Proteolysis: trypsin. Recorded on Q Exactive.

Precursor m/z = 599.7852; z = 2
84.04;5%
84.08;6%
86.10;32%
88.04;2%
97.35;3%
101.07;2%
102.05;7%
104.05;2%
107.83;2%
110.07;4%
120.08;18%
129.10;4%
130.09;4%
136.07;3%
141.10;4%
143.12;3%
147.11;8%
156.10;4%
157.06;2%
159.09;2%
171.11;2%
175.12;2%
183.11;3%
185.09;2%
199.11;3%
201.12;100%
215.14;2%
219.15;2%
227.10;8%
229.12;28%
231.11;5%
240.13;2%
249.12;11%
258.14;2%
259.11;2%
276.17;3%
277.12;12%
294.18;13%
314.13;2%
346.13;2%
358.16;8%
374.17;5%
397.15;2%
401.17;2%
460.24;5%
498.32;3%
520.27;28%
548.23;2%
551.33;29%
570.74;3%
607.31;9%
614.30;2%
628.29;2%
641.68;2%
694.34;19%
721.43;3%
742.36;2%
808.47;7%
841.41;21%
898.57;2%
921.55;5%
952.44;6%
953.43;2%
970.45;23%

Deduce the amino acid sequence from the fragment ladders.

In neutral form, the 2+ precursor at m/z 599.7852 has a mass of 1197.556 Da.

y ladder as read from the C-terminus, with water plus a proton (19.018) as the base:
y1 147.11: +128.09 = K
y2 294.18: +147.07 = F
y4 520.27: +226.09 = possibly E + P (order not shown)
y5 607.31: +87.04 = S
y6 694.34: +87.03 = S
y7 841.41: +147.07 = F
y8 970.45: +129.04 = E
MH+ exceeds the last y ion by 228.11, corresponding to possibly D + L/I, or E + V, or M + P (order not shown)

Reading the b ions from the N-terminus, with a proton (1.007) as the start:
b2 229.12: +228.11 = possibly D + L/I, or E + V, or M + P (order not shown)
b3 358.16: +129.04 = E

From these steps alone: [228.11 Da]EFSS[226.09 Da]FK.

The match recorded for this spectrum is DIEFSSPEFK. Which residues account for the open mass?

228.11: DI, 228.111 by calculation
226.09: PE, 226.095 by calculation
Peptide mass: 1197.555 Da (calculated).

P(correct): 99%
Ions assigned: immonium E-H2O (84.04); immonium K-NH3 (84.08); immonium L/I (86.10); a1 (88.04); immonium E (102.05); immonium F (120.08); y1-H2O (129.10); y1-NH3 (130.09); y1 (147.11); int(SP) (185.09); int(PE-CO) (199.11); a2 (201.12); int(PE) (227.10); b2 (229.12); int(EF-CO) (249.12); int(EF-H2O) (259.11); y2-H2O (276.17); int(EF) (277.12); y2 (294.18); int(SPE) (314.13); b3 (358.16); int(PEF) (374.17); int(SSPE) (401.17); y4 (520.27); y5 (607.31); y6 (694.34); y7 (841.41); y8-H2O (952.44); y8-NH3 (953.43); y8 (970.45)